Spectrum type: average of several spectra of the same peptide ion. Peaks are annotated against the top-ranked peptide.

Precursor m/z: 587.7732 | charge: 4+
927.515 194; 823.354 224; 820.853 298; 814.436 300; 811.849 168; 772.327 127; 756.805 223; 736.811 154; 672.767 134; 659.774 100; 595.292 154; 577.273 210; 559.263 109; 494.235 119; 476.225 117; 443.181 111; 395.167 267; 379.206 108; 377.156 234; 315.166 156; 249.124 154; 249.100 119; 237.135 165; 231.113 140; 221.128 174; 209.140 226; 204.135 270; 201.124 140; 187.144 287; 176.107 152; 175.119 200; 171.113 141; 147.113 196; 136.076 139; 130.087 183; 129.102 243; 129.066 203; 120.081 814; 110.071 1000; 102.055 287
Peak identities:
147.113	y1 +K
204.135	y2 +G
736.811	y12^2
772.327	y13^2 +A
820.853	y14^2 +P
395.167	b3 +EQH
494.235	b4 +V
595.292	b5 +T
129.102	y1-H2O
130.087	y1-NH3
315.166	y3-H2O
659.774	y11-NH3^2
811.849	y14-H2O^2
377.156	b3-H2O
476.225	b4-H2O
577.273	b5-H2O
102.055	a1
201.124	VT internal
209.140	HV-CO internal
237.135	HV internal
110.071	imm. H
120.081	imm. F
Peptide matches:
#1 EQHVTIPAHQVNAEFFEEGK with a potassium ion in place of a proton (+37.956 Da); the site is not settled - strong
From protein: Glutamine synthetase (glnA, P0A9C5)

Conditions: Sampled organism(s): Escherichia coli. The method of fragmentation was HCD.